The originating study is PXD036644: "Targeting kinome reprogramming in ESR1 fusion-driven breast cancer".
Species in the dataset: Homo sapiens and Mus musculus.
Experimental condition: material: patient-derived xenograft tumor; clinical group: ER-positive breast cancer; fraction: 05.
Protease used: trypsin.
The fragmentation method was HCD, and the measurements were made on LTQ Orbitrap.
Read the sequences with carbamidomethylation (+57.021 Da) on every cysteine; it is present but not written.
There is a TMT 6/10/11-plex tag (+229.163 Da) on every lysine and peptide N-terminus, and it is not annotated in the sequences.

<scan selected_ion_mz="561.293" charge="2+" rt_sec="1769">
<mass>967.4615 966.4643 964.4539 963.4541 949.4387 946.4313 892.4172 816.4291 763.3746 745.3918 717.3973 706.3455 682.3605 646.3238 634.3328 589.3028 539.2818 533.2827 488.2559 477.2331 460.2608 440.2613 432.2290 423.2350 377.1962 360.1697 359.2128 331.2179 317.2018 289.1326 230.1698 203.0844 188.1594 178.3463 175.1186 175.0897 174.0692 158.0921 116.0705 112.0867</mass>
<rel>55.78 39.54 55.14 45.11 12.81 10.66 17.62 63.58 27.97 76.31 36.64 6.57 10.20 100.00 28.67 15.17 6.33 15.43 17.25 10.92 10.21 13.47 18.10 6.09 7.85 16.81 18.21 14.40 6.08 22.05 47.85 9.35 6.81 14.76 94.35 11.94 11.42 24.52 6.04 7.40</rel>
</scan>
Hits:
1. EETGVAMR (0.99)
Modifications: only the fixed ones; Theoretical neutral mass: 1120.5749 Da; Matched intensity: 65%; Cleavages seen: 7 of 7; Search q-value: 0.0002; Protein match: Protein-glutamine gamma-glutamyltransferase 2 (Tgm2, P21981); Protein's organism: Mus musculus
Peak annotations: y1 at 175.1186, y3 at 377.1962, y5 at 533.2827, y6 at 634.3328, y7 at 763.3746, b1 at 359.2128, b2 at 488.2559, b3 at 589.3028, b4 at 646.3238, b5 at 745.3918, b6 at 816.4291, y1-NH3 at 158.0921, y2-NH3 at 289.1326, y3-NH3 at 360.1697, a1 at 331.2179, a2 at 460.2608, a5 at 717.3973, int AM-CO at 175.0897, int AM at 203.0844, Imm-R-NH3 at 112.0867, intact tag at 230.1698